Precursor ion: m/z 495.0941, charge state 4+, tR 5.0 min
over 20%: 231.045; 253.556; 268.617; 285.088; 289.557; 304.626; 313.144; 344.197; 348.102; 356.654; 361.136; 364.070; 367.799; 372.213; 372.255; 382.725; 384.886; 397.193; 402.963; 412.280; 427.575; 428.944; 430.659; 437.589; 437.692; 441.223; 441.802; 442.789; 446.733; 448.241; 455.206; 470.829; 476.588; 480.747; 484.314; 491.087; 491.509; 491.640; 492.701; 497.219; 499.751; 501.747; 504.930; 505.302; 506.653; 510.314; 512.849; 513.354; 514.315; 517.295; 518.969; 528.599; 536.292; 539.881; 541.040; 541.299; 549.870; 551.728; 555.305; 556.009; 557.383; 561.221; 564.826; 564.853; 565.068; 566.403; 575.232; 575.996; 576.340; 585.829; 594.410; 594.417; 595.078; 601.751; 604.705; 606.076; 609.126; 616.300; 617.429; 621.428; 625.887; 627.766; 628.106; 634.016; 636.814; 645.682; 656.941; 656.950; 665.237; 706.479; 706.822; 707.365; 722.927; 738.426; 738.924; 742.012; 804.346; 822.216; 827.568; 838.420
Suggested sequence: PVKKLVAKGGKKKKQVLK
How sure: very likely
Other contenders: none
Theoretical neutral mass: 1976.3350 Da
Precursor mass error: +6.2 ppm
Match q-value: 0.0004
Protein: Large ribosomal subunit protein eL22 (Rpl22, P67984)
Order not shown by the fragments: K3-L5, G9-K12, K13-K18
Ion assignments:
| m/z | ion |
|---|---|
| 566.403 | b5 |
| 470.829 | y17^4 |
| 412.280 | b12^3 |
| 557.383 | y10^2 |
| 621.428 | y11^2 |
| 706.479 | y13^2 |
| 594.410 | y16^3 |
| 372.255 | y6^2 |
| 656.941 | y12^2 |

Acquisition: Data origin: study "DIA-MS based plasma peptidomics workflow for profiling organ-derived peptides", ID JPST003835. Sample species: Mus musculus. Sample details: material: liver; extract: endogenous peptide extract. Enzyme field: none; sample not digested. The spectra were recorded on timsTOF HT.